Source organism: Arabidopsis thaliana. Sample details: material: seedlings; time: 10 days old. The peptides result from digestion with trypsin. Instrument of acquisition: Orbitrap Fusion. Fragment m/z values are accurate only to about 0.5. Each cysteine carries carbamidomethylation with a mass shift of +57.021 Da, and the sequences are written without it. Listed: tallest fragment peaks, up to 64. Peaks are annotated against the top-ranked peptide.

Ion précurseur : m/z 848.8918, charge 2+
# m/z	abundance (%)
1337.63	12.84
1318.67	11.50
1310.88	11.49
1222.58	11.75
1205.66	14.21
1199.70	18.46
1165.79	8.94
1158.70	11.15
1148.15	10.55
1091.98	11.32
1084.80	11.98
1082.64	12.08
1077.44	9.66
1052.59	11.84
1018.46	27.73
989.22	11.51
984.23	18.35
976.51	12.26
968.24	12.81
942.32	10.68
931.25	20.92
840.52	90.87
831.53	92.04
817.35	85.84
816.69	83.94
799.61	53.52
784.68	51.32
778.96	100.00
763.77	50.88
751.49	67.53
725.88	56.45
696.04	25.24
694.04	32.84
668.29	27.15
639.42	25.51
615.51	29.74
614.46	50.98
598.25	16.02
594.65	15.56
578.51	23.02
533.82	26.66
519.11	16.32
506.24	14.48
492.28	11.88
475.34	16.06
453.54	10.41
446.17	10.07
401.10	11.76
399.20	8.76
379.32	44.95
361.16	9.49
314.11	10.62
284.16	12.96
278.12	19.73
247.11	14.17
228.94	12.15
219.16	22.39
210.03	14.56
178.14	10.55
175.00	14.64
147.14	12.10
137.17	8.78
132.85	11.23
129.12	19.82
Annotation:
y1-H2O 129.12
y1 147.14
a2 219.16
b2 247.11
y2 278.12
b3 361.16
y3 379.32
b4 475.34
y4 492.28
y13++ 725.88
y14++ 799.61
y7 817.35
y9 1018.46
y11 1222.58
Leading candidate: VFNNGM[+15.9949]SNHSTITMK [99%]
Molecular formula: C70H113N21O24S2
Precursor error: -1.1 ppm
Cleavages seen: 10 of 14
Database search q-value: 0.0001
Observed mass: 1695.769 Da
Order not fixed by the main ion series: G5-M6, S7-N8, H9-T11